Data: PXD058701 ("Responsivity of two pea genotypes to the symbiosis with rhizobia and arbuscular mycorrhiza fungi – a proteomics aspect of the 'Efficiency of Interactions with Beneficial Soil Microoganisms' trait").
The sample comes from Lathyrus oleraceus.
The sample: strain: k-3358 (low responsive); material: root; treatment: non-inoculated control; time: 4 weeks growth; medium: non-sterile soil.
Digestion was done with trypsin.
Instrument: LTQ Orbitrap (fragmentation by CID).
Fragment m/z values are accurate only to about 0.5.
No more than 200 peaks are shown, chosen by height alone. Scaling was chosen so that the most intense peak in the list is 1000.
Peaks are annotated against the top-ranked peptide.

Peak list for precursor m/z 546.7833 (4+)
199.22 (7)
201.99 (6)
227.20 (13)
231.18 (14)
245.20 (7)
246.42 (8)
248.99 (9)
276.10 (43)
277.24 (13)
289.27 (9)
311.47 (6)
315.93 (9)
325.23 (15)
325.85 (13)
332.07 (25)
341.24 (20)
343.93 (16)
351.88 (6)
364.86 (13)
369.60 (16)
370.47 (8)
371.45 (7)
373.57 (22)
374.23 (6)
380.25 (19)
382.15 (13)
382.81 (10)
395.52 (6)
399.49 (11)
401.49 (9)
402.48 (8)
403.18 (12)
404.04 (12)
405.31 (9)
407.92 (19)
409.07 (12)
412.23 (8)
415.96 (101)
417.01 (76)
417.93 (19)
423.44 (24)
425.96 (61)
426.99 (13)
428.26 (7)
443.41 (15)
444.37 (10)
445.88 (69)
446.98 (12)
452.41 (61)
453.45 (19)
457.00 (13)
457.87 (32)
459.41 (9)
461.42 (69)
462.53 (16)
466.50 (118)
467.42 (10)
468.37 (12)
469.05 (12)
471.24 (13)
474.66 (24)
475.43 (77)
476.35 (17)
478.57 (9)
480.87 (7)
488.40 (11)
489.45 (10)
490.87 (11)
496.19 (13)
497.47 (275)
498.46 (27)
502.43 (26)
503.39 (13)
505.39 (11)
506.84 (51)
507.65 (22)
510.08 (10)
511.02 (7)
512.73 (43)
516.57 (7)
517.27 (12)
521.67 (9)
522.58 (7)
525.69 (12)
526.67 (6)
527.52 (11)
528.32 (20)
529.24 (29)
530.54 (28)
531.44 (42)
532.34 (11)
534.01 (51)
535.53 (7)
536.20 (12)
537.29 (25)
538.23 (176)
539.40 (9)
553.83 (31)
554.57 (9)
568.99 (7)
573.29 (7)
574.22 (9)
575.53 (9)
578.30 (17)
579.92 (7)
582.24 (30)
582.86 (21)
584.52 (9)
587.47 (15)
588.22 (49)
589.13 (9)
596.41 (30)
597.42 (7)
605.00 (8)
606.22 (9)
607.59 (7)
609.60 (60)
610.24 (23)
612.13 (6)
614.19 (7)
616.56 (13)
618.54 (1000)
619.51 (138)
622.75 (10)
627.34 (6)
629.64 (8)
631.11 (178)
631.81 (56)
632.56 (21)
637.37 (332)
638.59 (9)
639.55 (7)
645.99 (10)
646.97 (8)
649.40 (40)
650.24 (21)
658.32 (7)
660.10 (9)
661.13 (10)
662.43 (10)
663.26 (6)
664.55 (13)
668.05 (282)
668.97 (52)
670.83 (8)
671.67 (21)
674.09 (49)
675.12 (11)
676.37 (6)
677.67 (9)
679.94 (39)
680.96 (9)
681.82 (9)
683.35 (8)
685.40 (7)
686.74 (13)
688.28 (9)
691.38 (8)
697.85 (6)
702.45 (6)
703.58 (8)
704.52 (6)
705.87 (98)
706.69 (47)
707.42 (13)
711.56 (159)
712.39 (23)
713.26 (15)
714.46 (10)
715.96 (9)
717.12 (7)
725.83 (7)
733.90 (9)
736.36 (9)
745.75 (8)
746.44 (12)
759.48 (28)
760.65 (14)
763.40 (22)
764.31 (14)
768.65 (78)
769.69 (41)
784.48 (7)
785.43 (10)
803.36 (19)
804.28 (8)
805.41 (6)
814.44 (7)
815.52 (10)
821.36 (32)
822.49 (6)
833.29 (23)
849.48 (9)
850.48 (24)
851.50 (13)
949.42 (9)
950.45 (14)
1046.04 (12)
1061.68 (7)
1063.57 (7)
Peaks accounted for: y10^2+ = 618.54; y16^3+ = 637.37; y11^2+ = 668.05; y8^2+ = 497.47; y16-18^3+ or b5-18 = 631.11; y12^2+ = 711.56; b8-18^2+ = 466.50; y7^2+ = 415.96; b2 = 276.10; b5 = 649.40; y9^2+ = 553.83; b10^2+ = 596.41; b7 = 850.48; b3 = 423.44; b6 = 763.40; b5 isotope = 650.24; b6 isotope = 764.31; b7 isotope = 851.50
Proposed peptide: FKFPENSVELYAEKVNNR, very high
Modified residues: none | Formula: C99H150N26O30 | Calculated mass: 2183.1011 Da | Mass error: +1.4 ppm | Matched intensity: 44% | Backbone bonds with an ion: 9 of 17 | Precursor neutral mass: 2183.104 Da | Order not shown by the fragments: F1-K2, P4-E5, A12-R18